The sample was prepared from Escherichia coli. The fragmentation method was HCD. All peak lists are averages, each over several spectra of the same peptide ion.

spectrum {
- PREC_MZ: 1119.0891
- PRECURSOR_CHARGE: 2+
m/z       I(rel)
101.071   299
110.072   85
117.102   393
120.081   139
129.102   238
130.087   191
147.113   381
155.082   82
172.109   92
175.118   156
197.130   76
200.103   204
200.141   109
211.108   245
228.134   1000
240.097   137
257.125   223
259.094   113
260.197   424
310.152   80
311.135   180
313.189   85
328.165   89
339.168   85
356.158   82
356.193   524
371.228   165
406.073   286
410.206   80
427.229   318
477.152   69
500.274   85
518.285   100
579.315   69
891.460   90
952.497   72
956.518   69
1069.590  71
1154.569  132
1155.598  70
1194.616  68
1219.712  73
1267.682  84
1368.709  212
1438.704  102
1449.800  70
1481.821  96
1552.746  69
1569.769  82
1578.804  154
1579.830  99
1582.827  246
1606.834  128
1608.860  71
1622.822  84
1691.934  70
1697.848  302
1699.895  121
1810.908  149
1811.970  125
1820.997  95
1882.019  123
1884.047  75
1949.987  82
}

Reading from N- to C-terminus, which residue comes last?
Lysine, written K.

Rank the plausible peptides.
VQQAIDTITLLQMEIEELK + a sodium ion in place of a proton (+21.982 Da) (site open)
Match probability: 0.99

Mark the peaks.
y1 at 147.113, y2 at 260.197, y4 at 518.285, y14 at 1697.848, y15 at 1810.908, y16 at 1882.019, b2 at 228.134, b3 at 356.193, b4 at 427.229, b8 at 891.460, b14 at 1606.834, y1-H2O at 129.102, y1-NH3 at 130.087, y3-H2O at 371.228, y4-H2O at 500.274, b2-NH3 at 211.108, b3-NH3 at 339.168, b4-NH3 at 410.206, a2 at 200.141, a14 at 1578.804, internal QA-CO at 172.109, internal QA at 200.103, internal QQ at 257.125, internal EE at 259.094, internal QAI at 313.189, internal QQA at 328.165, Imm-Q at 101.071, a14+i at 1579.830

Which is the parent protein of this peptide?
Cell division protein ZapB (zapB, P0AF36), residues 15 to 33.